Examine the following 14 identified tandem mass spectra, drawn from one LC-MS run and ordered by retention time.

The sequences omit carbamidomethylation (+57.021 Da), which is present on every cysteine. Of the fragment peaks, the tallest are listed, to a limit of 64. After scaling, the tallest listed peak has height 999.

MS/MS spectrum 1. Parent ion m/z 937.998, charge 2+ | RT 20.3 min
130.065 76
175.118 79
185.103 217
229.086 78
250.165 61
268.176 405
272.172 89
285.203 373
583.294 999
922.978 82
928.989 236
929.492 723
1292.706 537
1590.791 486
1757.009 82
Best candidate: KRPYYSIVVADSHSPR, probability 0.90
Monoisotopic mass: 1873.9799 Da
Share of listed intensity explained: 87%
From protein: Small ribosomal subunit protein bS16 (rpsP, B8GVS9)
Marked peaks:
m/z 583.294: y5
m/z 929.492: precursor-NH3^2
m/z 1292.706: b11
m/z 1590.791: y14
m/z 268.176: b2-NH3
m/z 285.203: b2
m/z 928.989: precursor-H2O^2
m/z 272.172: y2
m/z 175.118: y1

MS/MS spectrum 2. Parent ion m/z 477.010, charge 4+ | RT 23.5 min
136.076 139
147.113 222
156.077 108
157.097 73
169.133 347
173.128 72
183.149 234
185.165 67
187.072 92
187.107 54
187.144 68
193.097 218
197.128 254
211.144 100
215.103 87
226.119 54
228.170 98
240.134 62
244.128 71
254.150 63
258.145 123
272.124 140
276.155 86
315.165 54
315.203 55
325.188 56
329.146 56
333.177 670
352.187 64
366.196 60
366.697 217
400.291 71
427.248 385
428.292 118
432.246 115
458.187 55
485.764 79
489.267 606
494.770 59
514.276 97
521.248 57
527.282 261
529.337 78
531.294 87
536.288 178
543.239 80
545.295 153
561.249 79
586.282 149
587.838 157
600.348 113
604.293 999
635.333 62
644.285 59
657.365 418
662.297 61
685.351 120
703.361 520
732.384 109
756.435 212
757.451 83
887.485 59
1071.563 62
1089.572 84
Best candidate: KVSITKDDTTIVDGVGEK, probability 0.99
Monoisotopic mass: 1904.0102 Da
Share of listed intensity explained: 54%
From protein: Chaperonin GroEL (groEL, B8H163)
Marked peaks:
m/z 604.293: y6
m/z 333.177: y3
m/z 489.267: y5
m/z 703.361: y7
m/z 147.113: y1
m/z 536.288: b10-H2O^2
m/z 545.295: b10^2
m/z 586.282: y6-H2O
m/z 272.124: int(VDG)
m/z 258.145: y2-H2O
m/z 685.351: y7-H2O
m/z 432.246: y4
m/z 211.144: b2-NH3
m/z 228.170: b2
m/z 187.072: int(GE)
m/z 215.103: int(VD)
m/z 276.155: y2
m/z 1089.572: b10
m/z 485.764: b9-H2O^2
m/z 529.337: b5
m/z 157.097: int(GV)
m/z 244.128: int(KD)
m/z 352.187: y7^2
m/z 1071.563: b10-H2O
m/z 494.770: b9^2
m/z 887.485: b8
m/z 329.146: int(DGVG)
m/z 315.203: b3
m/z 315.165: y3-H2O
m/z 187.107: int(VS)

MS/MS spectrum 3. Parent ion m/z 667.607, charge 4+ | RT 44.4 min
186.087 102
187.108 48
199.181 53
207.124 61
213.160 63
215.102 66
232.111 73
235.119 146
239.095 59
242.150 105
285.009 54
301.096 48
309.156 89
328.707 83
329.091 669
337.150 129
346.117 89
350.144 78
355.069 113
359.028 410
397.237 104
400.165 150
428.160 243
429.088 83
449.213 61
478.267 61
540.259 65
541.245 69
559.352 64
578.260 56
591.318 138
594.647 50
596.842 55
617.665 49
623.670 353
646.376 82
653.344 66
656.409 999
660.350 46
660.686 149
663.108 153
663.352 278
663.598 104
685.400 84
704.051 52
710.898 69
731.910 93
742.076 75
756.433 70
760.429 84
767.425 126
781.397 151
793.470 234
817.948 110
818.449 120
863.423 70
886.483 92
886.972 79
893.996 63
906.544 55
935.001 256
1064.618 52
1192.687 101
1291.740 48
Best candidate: QGCVILQPHDVEVGAGTLHPATVLR, probability 0.99
Monoisotopic mass: 2666.3963 Da
Share of listed intensity explained: 72%
From protein: Glycine--tRNA ligase alpha subunit (glyQ, B8H516)
Marked peaks:
m/z 656.409: y6
m/z 329.091: b3-NH3
m/z 623.670: y18^3
m/z 663.352: precursor-NH3^4
m/z 935.001: y18^2
m/z 428.160: b4-NH3
m/z 793.470: y7
m/z 663.108: precursor-H2O^4
m/z 781.397: b7-H2O
m/z 235.119: int(PH)
m/z 591.318: y17^3
m/z 818.449: y16^2 13C
m/z 817.948: y16^2
m/z 242.150: int(LQ)
m/z 397.237: y7^2
m/z 663.598: precursor-NH3^4 13C
m/z 186.087: b2
m/z 1192.687: y12
m/z 886.483: y17^2
m/z 346.117: b3
m/z 760.429: y15^2
m/z 328.707: y6^2
m/z 646.376: y13^2
m/z 350.144: int(PHD)
m/z 710.898: y14^2
m/z 541.245: b5-NH3
m/z 215.102: int(DV)
m/z 653.344: b6-H2O
m/z 540.259: b5-H2O
m/z 559.352: y5
m/z 213.160: int(VI)
m/z 449.213: int(PHDV)
m/z 207.124: int(PH-CO)
m/z 578.260: int(PHDVE)
m/z 596.842: y12^2
m/z 906.544: y8
m/z 704.051: y20^3
m/z 1064.618: y10
m/z 1291.740: y13
m/z 187.108: int(DV-CO)

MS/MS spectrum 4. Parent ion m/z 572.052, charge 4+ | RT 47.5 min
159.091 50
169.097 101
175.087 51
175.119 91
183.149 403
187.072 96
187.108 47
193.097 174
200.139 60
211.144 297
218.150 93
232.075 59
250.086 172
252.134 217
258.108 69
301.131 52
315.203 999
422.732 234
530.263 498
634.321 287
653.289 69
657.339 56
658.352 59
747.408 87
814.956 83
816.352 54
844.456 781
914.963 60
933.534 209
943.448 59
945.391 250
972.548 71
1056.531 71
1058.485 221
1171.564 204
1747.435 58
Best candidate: AADGETLHYEILKPIGFDPAK, probability 0.90
Monoisotopic mass: 2284.1739 Da
Share of listed intensity explained: 64%
From protein: Xaa-pro dipeptidyl-peptidase (CCNA_02237, A0A0H3CBJ5)
Marked peaks:
m/z 315.203: y3
m/z 844.456: y8
m/z 530.263: int(PIGFD)
m/z 183.149: int(PI-CO)
m/z 211.144: int(PI)
m/z 634.321: y6
m/z 422.732: y8^2
m/z 169.097: int(PA)
m/z 187.072: int(AD)
m/z 218.150: y2
m/z 747.408: y7
m/z 972.548: y9
m/z 258.108: b3
m/z 200.139: y2-H2O
m/z 301.131: int(HY)

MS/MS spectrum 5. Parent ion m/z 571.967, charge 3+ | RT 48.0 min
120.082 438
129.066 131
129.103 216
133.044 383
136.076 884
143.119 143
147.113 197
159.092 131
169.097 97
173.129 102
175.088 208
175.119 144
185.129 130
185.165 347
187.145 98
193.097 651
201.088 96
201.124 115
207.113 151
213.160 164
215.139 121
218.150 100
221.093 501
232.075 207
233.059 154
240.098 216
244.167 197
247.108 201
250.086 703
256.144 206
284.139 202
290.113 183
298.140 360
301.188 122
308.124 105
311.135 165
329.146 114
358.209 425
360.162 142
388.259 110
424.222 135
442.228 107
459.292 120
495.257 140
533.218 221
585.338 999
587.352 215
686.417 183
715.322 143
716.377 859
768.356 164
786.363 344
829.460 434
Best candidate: EQALASDAVLMGAVGGPK, probability 0.99
Monoisotopic mass: 1712.8767 Da
Share of listed intensity explained: 39%
From protein: 3-isopropylmalate dehydrogenase (leuB, Q9ABN3)
Marked peaks:
m/z 585.338: y7
m/z 716.377: y8
m/z 829.460: y9
m/z 358.209: y4
m/z 786.363: b8
m/z 240.098: b2-H2O
m/z 129.103: y1-H2O
m/z 256.144: y6-NH3^2
m/z 244.167: y2
m/z 147.113: y1
m/z 311.135: b3-H2O
m/z 768.356: b8-H2O
m/z 715.322: b7
m/z 495.257: b5-H2O
m/z 424.222: b4-H2O
m/z 301.188: y3
m/z 329.146: b3
m/z 442.228: b4

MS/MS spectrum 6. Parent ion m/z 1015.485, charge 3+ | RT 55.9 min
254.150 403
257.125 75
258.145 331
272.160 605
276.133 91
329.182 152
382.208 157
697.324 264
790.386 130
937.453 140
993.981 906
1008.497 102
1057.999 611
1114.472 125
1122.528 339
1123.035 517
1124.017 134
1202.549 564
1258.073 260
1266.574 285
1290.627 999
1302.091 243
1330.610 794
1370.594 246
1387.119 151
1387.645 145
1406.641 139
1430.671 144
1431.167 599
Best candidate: AISLGAQCEGAPGVRGDDGPQAFYAAYFR, probability 0.90
Monoisotopic mass: 3043.4247 Da
Share of listed intensity explained: 82%
From protein: Glyoxalase family protein (CCNA_01038, A0A0H3C765)
Marked peaks:
m/z 1290.627: y11
m/z 993.981: y18^2
m/z 1330.610: y25^2
m/z 1057.999: y20^2
m/z 272.160: b3
m/z 1202.549: y22^2
m/z 1123.035: y21^2 13C
m/z 254.150: b3-H2O
m/z 1122.528: y21^2
m/z 258.145: int(SLG)
m/z 1266.574: y23^2
m/z 1258.073: y23-NH3^2
m/z 1302.091: y24^2
m/z 329.182: int(SLGA)
m/z 1387.119: y26^2
m/z 1387.645: y12-H2O
m/z 1430.671: y27^2
m/z 937.453: y7
m/z 790.386: y6
m/z 1008.497: y8
m/z 257.125: int(GAQ)

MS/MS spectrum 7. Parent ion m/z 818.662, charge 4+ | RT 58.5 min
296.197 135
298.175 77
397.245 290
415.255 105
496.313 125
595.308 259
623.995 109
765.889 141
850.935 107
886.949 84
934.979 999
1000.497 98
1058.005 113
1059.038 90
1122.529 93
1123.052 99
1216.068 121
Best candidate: VTLTVINTGEEDMPAGLGFHPYFPARPGER, probability 0.90
Monoisotopic mass: 3270.6132 Da
Share of listed intensity explained: 81%
From protein: Aldose 1-epimerase (CCNA_03432, A0A0H3CCA0)
Marked peaks:
m/z 934.979: y17^2
m/z 397.245: b4-H2O
m/z 595.308: y10^2
m/z 765.889: y13^2
m/z 296.197: b3-H2O
m/z 496.313: b5-H2O
m/z 1058.005: y19^2
m/z 850.935: y15^2
m/z 415.255: b4
m/z 1000.497: y18^2
m/z 1122.529: y20^2

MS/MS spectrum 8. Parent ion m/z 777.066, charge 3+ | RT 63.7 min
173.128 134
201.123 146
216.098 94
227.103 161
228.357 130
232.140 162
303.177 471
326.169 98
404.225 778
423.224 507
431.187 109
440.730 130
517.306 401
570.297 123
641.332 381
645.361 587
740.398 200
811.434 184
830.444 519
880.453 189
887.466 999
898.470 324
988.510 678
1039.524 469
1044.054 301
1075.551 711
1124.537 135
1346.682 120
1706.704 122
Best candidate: GGEPPLDFAVASLSTGGQQLTAGR, probability 0.90
Monoisotopic mass: 2328.1710 Da
Share of listed intensity explained: 70%
From protein: Uncharacterized protein (CCNA_00636, A0A0H3C692)
Marked peaks:
m/z 887.466: y9
m/z 404.225: y4
m/z 1075.551: y11
m/z 988.510: y10
m/z 645.361: y6
m/z 830.444: y8
m/z 423.224: int(PPLD)
m/z 303.177: y3
m/z 517.306: y5
m/z 232.140: y2
m/z 227.103: int(EP)
m/z 201.123: int(SL)
m/z 173.128: int(SL-CO)
m/z 1346.682: y14
m/z 326.169: int(PLD)
m/z 216.098: a3

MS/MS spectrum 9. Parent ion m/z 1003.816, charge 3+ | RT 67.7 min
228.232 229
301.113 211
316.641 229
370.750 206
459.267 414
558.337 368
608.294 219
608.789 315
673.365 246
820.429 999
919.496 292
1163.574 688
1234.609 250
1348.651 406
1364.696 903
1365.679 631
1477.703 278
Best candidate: FGPFVLHDGTYANLENADEVFDVGLNR, probability 0.90
Monoisotopic mass: 3008.4305 Da
Share of listed intensity explained: 65%
From protein: DNA topoisomerase 1 (topA, A0A0H3CA12)
Marked peaks:
m/z 820.429: y7
m/z 1163.574: y10
m/z 459.267: y4
m/z 1348.651: y12
m/z 558.337: y5
m/z 608.789: b11-H2O^2
m/z 919.496: y8
m/z 1477.703: y13
m/z 1234.609: b11
m/z 673.365: y6
m/z 301.113: int(NAD)

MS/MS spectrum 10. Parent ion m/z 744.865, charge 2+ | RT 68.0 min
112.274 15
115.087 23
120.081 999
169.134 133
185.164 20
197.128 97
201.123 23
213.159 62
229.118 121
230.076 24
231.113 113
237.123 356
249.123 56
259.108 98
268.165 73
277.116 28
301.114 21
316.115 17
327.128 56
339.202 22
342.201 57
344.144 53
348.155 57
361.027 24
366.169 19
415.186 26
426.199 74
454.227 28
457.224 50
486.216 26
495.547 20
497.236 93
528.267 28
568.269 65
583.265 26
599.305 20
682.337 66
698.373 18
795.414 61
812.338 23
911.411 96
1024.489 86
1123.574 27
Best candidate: GGDPVAADEVLVEFA, probability 0.99
Monoisotopic mass: 1487.7144 Da
Share of listed intensity explained: 84%
From protein: propionyl-CoA carboxylase (CCNA_02261, A0A0H3CA85)
Marked peaks:
m/z 120.081: immonium F
m/z 237.123: y2
m/z 169.134: int(PV-CO)
m/z 229.118: int(EV)
m/z 259.108: int(EF-H2O)
m/z 197.128: int(PV)
m/z 911.411: b10
m/z 497.236: b6
m/z 1024.489: b11
m/z 426.199: b5
m/z 268.165: int(PVA)
m/z 568.269: b7
m/z 213.159: int(VL)
m/z 348.155: y3-H2O
m/z 342.201: int(EVL)
m/z 249.123: int(EF-CO)
m/z 327.128: b4
m/z 344.144: int(DEV)
m/z 277.116: int(EF)
m/z 454.227: int(PVAAD)
m/z 1123.574: b12
m/z 230.076: b3
m/z 201.123: int(EV-CO)
m/z 812.338: b9
m/z 339.202: int(PVAA)
m/z 185.164: int(VL-CO)
m/z 366.169: y3
m/z 316.115: int(ADE)

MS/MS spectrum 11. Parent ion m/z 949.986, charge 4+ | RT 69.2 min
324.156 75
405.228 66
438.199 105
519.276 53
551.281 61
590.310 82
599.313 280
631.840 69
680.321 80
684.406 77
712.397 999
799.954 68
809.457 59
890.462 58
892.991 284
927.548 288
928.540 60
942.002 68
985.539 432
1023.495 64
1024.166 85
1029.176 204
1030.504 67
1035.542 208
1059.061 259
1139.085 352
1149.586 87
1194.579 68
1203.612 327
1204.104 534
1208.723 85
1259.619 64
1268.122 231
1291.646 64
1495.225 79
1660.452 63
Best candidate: ARIEEIPPENLEECFANGEIAVIAGFQGVTPNRR, probability 0.90
Monoisotopic mass: 3795.9003 Da
Share of listed intensity explained: 82%
From protein: Aspartokinase (CCNA_00886, A0A0H3C6R1)
Marked peaks:
m/z 712.397: b6
m/z 1204.104: y22^2 13C
m/z 985.539: y19^2
m/z 1139.085: y21^2
m/z 1203.612: y22^2
m/z 892.991: y17^2
m/z 599.313: b5
m/z 1059.061: y20^2
m/z 1268.122: y23^2
m/z 1035.542: b9
m/z 1029.176: y28^3
m/z 438.199: int(PPEN)
m/z 1149.586: b10
m/z 680.321: int(PPENLE)
m/z 684.406: a6
m/z 324.156: int(PPE)
m/z 631.840: b11^2
m/z 799.954: y15^2
m/z 1194.579: y22-H2O^2
m/z 405.228: b7^2
m/z 1259.619: y23-NH3^2
m/z 551.281: int(PPENL)
m/z 809.457: b7

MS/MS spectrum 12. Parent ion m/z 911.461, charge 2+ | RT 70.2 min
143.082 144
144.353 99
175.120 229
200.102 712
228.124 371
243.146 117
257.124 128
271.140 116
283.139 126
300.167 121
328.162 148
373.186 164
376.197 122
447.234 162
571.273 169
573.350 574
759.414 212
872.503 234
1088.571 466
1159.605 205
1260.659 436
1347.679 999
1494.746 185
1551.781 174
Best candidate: AAGAGFSTATDLADWLVR, probability 0.99
Monoisotopic mass: 1820.9057 Da
Share of listed intensity explained: 81%
From protein: Argininosuccinate lyase (argH, Q9A683)
Marked peaks:
m/z 1347.679: y12
m/z 200.102: b3
m/z 573.350: y4
m/z 1088.571: y9
m/z 1260.659: y11
m/z 872.503: y7
m/z 175.120: y1
m/z 759.414: y6
m/z 1159.605: y10
m/z 1494.746: y13
m/z 1551.781: y14
m/z 328.162: b5
m/z 143.082: b2
m/z 257.124: int(AGAG)
m/z 300.167: a5
m/z 243.146: a4
m/z 271.140: b4

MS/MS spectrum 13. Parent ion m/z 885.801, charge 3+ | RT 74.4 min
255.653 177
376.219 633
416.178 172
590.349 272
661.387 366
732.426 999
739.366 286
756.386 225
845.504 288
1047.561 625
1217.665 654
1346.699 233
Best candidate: LGAVETANPATGVQEGLDSLAATLTQK, probability 0.90
Monoisotopic mass: 2654.3763 Da
Share of listed intensity explained: 96%
From protein: Localization factor PodJL (podJ, B8GXA0)
Marked peaks:
m/z 732.426: y7
m/z 1217.665: y12
m/z 376.219: y3
m/z 1047.561: y10
m/z 661.387: y6
m/z 845.504: y8
m/z 739.366: b8-NH3
m/z 590.349: y5
m/z 1346.699: y13
m/z 756.386: b8
m/z 416.178: int(ETAN)

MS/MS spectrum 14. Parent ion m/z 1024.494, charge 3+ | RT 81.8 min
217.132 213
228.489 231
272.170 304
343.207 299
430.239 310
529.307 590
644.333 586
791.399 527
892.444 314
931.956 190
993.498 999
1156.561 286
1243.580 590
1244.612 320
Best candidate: GYLDGETTPLYPFGFGLSYTTFDVSAPR, probability 0.90
Monoisotopic mass: 3070.4600 Da
Share of listed intensity explained: 83%
From protein: beta-glucosidase (CCNA_03149, A0A0H3CBJ4)
Marked peaks:
m/z 993.498: y9
m/z 529.307: y5
m/z 1243.580: y11
m/z 644.333: y6
m/z 791.399: y7
m/z 892.444: y8
m/z 430.239: y4
m/z 272.170: y2
m/z 343.207: y3
m/z 1156.561: y10

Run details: The sample was sourced from Caulobacter vibrioides. Digested with trypsin. Instrument = Q Exactive Plus; fragmentation = HCD.